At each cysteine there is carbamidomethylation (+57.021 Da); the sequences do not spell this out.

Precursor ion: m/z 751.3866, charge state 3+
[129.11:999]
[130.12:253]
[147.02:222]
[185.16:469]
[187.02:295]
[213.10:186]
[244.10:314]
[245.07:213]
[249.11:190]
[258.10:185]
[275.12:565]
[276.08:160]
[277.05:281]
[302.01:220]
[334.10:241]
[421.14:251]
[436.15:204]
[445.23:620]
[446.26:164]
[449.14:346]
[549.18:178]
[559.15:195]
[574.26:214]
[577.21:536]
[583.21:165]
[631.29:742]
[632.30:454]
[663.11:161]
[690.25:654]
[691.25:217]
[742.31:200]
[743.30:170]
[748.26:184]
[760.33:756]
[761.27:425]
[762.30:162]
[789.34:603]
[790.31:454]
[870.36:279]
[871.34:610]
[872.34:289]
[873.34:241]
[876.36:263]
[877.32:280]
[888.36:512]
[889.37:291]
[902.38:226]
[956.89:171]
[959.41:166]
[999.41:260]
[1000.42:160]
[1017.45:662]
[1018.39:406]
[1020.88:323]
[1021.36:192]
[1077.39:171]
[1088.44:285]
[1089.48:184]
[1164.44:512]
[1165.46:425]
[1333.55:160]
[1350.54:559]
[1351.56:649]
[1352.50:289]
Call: VLKDEGFIGEFEQEGEGIKK
Probability: 99%
Chemical formula: C101H158N24O34
Monoisotopic mass: 2251.1372 Da
Mass error: +0.3 ppm
Backbone bonds with an ion: 15 of 19
Organism: Trichodesmium erythraeum
Measured neutral mass: 2251.138 Da
Order not fixed by the main ion series: D4-F7, G17-I18
Annotated peaks:
| m/z | ion |
|---|---|
| 129.11 | y1-H2O |
| 147.02 | y1 |
| 185.16 | a2 |
| 213.10 | b2 |
| 258.10 | y2-NH3 |
| 275.12 | y2 |
| 445.23 | y4 |
| 446.26 | y4 isotope |
| 574.26 | y5 |
| 583.21 | y10++ |
| 631.29 | y6 |
| 742.31 | y7-H2O |
| 760.33 | y7 |
| 761.27 | y7 isotope |
| 789.34 | b7 |
| 870.36 | y8-H2O |
| 871.34 | y8-NH3 |
| 872.34 | y8-NH3 isotope |
| 888.36 | y8 |
| 889.37 | y8 isotope |
| 902.38 | b8 |
| 956.89 | y17++ |
| 959.41 | b9 |
| 999.41 | y9-H2O |
| 1017.45 | y9 |
| 1018.39 | y9 isotope |
| 1020.88 | y18++ |
| 1077.39 | y19++ |
| 1088.44 | b10 |
| 1089.48 | b10 isotope |
| 1164.44 | y10 |
| 1165.46 | y10 isotope |
| 1333.55 | y12-NH3 |
| 1350.54 | y12 |

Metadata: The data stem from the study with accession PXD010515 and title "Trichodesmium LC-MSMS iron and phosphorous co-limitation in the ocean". The sample under study is from Trichodesmium erythraeum IMS101. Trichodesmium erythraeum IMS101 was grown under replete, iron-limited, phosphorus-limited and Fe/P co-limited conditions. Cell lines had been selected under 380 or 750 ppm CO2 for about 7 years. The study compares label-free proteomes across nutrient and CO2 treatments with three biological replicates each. Recorded for this sample: strain: IMS101. Enzymatic digestion was performed using trypsin. Instrument of acquisition: Orbitrap Fusion. Expect fragment mass errors of up to 0.5 m/z.